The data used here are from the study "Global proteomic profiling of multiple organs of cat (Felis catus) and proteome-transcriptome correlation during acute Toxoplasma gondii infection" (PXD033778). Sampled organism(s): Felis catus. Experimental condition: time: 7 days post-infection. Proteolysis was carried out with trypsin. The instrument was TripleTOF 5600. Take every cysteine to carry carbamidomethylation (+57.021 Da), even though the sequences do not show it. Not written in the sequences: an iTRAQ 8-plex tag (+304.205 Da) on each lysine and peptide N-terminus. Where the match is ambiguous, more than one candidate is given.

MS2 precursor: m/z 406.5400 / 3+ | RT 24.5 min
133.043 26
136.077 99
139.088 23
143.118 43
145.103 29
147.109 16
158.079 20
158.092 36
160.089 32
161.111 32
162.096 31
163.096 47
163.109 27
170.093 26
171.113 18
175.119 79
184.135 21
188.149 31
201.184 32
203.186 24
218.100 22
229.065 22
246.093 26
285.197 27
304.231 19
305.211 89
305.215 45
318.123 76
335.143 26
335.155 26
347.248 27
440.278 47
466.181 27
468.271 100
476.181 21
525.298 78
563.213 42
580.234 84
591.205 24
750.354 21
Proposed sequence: YGLNMCR
How sure: secure, 99%
Mods: only the fixed ones | Molecular formula: C44[13C]7H84N15[15N]O14S2 | Error: -1.5 ppm | Intensity explained: 55% | Cleavages seen: 6 of 6 | From protein: Small ribosomal subunit protein uS14 (RPS29, A0ABI7WI13) | Observed mass: 1216.598 Da
Fragment ions: 133.043 imm(C(cam)) | 136.077 imm(Y) | 143.118 internal GL-28 | 158.092 y1-17 | 171.113 internal GL | 175.119 y1 | 246.093 internal NM | 305.215 whole tag | 318.123 y2-17 | 335.155 y2 | 440.278 a1 | 466.181 y3 | 468.271 b1 | 525.298 b2 | 563.213 y4-17 | 580.234 y4